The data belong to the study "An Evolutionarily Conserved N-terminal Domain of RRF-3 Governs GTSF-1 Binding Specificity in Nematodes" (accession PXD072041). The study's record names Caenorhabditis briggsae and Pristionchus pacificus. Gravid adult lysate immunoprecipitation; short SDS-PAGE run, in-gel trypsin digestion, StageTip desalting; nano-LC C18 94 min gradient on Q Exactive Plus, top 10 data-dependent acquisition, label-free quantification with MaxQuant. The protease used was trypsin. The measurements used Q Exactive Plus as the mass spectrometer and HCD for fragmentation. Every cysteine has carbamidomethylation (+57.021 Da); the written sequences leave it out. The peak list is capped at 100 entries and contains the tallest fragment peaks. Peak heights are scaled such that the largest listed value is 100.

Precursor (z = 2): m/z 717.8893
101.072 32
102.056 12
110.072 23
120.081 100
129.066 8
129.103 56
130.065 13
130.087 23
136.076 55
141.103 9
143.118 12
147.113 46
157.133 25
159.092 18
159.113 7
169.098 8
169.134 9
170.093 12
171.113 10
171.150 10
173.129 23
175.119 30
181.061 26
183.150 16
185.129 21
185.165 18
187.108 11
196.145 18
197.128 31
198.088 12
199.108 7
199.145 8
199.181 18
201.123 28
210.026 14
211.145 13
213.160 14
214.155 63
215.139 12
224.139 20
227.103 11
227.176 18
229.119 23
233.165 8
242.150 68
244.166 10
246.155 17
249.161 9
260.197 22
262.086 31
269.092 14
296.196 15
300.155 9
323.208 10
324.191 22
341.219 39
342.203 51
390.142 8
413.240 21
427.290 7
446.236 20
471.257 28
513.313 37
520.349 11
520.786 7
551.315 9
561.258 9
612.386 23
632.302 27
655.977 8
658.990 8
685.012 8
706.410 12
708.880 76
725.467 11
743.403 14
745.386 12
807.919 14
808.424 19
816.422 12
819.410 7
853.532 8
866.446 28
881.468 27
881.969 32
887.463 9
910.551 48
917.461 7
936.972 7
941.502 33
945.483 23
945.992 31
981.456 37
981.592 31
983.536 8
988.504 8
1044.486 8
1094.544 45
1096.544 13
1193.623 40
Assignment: QLVIDCGEFLLK
Confidence in the match: firm
Precursor mass error: +3.6 ppm
Explained intensity: 35%
From protein: Clu-1 (WBGene00090492, A0A2A6BQ33)
Residues: 733-744
Species: Pristionchus pacificus
Measured neutral mass: 1433.764 Da
Fragment assignments: 120.081 = imm(F) | 708.880 = precursor-18(2+) | 242.150 = b2 | 214.155 = a2 | 129.103 = y1-18 | 147.113 = y1 | 1094.544 = y9 | 1193.623 = y10 | 341.219 = b3 | 101.072 = a1 | 866.446 = y7 | 130.087 = y1-17 | 324.191 = b3-17 | 260.197 = y2 | 224.139 = b2-18 | 706.410 = y6 | 102.056 = imm(E) | 520.349 = y4 | 323.208 = b3-18 | 551.315 = b5-18 | 1044.486 = b9-18
Further peaks fit a co-eluting peptide: LDLIAGQIVPQIR [z=2] - 175.119 = y1 | 229.119 = b2 | 342.203 = b3 | 513.313 = y4 | 612.386 = y5 | 725.467 = y6 | 910.551 = y8